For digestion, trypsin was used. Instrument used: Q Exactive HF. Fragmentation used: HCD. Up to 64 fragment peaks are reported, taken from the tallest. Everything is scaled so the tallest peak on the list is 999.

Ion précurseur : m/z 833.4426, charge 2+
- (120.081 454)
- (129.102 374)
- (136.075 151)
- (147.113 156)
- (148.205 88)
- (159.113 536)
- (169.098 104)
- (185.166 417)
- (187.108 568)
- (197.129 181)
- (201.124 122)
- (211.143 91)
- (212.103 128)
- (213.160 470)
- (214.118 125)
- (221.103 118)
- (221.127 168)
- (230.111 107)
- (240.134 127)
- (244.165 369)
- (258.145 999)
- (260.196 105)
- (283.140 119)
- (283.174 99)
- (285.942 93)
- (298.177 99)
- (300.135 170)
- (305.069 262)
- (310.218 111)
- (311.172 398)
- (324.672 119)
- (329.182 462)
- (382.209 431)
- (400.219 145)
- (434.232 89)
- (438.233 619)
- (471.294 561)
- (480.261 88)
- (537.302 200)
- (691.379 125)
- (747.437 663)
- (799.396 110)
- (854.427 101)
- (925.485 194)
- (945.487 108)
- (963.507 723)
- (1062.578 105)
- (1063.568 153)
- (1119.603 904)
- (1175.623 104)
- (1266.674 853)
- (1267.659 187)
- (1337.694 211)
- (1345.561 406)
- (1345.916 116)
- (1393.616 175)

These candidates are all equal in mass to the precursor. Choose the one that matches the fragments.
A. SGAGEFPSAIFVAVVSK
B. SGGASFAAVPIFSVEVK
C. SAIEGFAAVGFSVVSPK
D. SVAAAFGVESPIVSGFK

D. Matching the b and y ions to the spectrum gives 1 for A, 1 for B, 2 for C and 13 for D.

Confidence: secure, 99%
Assigned peaks: [(120.081, "immonium F"), (129.102, "y1-H2O"), (147.113, "y1"), (159.113, "a2"), (169.098, "b2-H2O"), (185.166, "internal IV-CO"), (187.108, "b2"), (211.143, "internal PI"), (213.160, "internal IV"), (214.118, "internal AAA"), (240.134, "b3-H2O"), (258.145, "b3"), (298.177, "internal SPI"), (311.172, "b4-H2O"), (329.182, "b4"), (382.209, "b5-H2O"), (400.219, "b5"), (438.233, "y4"), (537.302, "y5"), (747.437, "y7"), (963.507, "y9"), (1062.578, "y10"), (1119.603, "y11"), (1266.674, "y12"), (1337.694, "y13")]